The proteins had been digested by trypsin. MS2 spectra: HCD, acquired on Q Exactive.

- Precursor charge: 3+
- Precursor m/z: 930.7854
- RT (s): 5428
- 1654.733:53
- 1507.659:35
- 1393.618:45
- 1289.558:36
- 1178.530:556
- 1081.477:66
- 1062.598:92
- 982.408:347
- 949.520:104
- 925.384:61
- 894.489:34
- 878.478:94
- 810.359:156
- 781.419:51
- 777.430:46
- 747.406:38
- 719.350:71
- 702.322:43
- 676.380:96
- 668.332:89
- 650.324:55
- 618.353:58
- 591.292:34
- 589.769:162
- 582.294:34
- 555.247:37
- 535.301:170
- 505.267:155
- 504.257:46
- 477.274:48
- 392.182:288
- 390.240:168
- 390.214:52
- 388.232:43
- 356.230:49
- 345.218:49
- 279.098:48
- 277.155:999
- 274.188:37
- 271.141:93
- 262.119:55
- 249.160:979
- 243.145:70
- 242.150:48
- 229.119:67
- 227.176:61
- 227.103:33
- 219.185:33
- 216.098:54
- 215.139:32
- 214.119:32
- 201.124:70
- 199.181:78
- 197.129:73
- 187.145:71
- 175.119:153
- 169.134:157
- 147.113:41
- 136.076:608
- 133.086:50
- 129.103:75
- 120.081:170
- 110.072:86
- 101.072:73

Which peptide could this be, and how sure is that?
YLIYDIIK(+114.04)FNSQPVGDC(+57.02)DFNVR, 0.90

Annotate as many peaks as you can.
101.072  Imm-Q
120.081  Imm-F
136.076  Imm-Y
169.134  int PV-CO
175.119  y1
197.129  int PV
199.181  int LI-CO
201.124  int DI-CO
214.119  int NV
216.098  int SQ
227.176  int LI
229.119  int DI
249.160  a2
262.119  int FN
274.188  y2
277.155  b2
279.098  int YD
356.230  int IK(+114.04)
388.232  y3
390.214  int K(+114.04)F
390.240  b3
392.182  int IYD
504.257  int K(+114.04)FN
505.267  int LIYD
535.301  y4
589.769  y10++
591.292  int K(+114.04)FNS
650.324  y5
668.332  b5
781.419  b6
810.359  y6
925.384  y7
982.408  y8
1081.477  y9
1178.530  y10
1289.558  y11-NH3
1393.618  y12
1507.659  y13
1654.733  y14

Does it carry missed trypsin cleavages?
The peptide contains none.

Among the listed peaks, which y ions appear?
y1, y2, y3, y4, y5, y6, y7, y8, y9, y10, y12, y13 and y14.

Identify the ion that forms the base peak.
You are looking at b2 at m/z 277.155, which corresponds to the first 2 residues (YL), charge 1+.